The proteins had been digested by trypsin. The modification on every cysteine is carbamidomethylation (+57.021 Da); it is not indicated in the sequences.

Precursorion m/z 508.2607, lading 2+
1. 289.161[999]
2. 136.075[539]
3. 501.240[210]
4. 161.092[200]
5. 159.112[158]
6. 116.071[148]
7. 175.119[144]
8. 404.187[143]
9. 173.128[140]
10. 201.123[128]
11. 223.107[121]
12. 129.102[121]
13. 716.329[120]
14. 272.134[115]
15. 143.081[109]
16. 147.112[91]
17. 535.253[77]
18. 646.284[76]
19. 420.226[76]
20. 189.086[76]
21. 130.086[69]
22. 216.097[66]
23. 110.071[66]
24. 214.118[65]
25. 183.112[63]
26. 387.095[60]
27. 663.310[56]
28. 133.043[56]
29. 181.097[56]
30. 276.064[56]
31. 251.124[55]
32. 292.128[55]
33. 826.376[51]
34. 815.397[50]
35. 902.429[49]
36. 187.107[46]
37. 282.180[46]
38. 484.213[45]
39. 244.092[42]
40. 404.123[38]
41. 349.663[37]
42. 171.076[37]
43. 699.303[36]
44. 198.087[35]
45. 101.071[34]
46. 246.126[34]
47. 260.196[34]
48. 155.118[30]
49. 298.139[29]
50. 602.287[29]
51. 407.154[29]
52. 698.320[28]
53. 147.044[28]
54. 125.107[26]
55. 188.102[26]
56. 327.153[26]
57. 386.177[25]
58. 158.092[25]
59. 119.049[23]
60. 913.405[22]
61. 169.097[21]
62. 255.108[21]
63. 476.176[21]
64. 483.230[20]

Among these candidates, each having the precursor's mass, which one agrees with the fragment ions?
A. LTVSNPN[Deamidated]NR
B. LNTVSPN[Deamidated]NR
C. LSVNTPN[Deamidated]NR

C (LSVNTPN[Deamidated]NR).

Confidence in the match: 98%
Peak annotations: {"y1-NH3": 158.092, "int(SV-CO)": 159.112, "int(SV-H2O)": 169.097, "a2": 173.128, "y1": 175.119, "b2-H2O": 183.112, "int(SV)": 187.107, "int(NT-CO)": 188.102, "int(NT-H2O)": 198.087, "b2": 201.123, "int(VN)": 214.118, "int(NT)": 216.097, "y4^2+": 251.124, "y2-NH3": 272.134, "b3-H2O": 282.180, "y2": 289.161, "y6-H2O^2+": 349.663, "y3-H2O": 386.177, "y3": 404.187, "y4-H2O": 483.230, "y4-NH3": 484.213, "y4": 501.240, "y5": 602.287, "y6-H2O": 698.320, "y6-NH3": 699.303, "y6": 716.329, "y7": 815.397, "y8": 902.429}